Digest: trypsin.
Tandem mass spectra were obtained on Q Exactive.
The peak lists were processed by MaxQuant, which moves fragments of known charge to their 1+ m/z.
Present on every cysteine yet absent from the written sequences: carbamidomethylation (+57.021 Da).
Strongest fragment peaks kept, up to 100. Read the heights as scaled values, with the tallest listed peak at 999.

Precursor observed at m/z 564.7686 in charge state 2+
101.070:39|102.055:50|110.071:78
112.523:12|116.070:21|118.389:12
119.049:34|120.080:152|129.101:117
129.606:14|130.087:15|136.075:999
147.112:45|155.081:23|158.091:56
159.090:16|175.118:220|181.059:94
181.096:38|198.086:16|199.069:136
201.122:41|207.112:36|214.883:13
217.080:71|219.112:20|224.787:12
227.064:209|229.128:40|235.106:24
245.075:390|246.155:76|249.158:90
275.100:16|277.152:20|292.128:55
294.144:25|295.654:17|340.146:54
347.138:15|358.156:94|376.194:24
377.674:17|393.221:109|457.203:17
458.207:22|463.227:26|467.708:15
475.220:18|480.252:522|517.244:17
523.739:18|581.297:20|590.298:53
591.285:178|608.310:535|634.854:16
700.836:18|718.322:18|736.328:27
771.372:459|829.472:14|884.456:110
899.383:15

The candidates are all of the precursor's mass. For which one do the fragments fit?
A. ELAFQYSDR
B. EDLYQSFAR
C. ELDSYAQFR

The peptide is EDLYQSFAR (B). For the b and y ions, the match counts are 1 for A, 9 for B and 3 for C.

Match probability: 99%
Annotated peaks: imm. Q at 101.070, a1 at 102.055, imm. F at 120.080, imm. Y at 136.075, y1-NH3 at 158.091, y1 at 175.118, internal-SF-CO at 207.112, a2 at 217.080, internal-FA at 219.112, b2-H2O at 227.064, y2-NH3 at 229.128, internal-SF at 235.106, b2 at 245.075, y2 at 246.155, internal-LY-CO at 249.158, internal-LY at 277.152, internal-YQ at 292.128, y5-H2O++ at 295.654, b3-H2O at 340.146, b3 at 358.156, y3-NH3 at 376.194, y6-NH3++ at 377.674, y3 at 393.221, y4-NH3 at 463.227, y4 at 480.252, y5-H2O at 590.298, y5-NH3 at 591.285, y5 at 608.310, y6 at 771.372, y7 at 884.456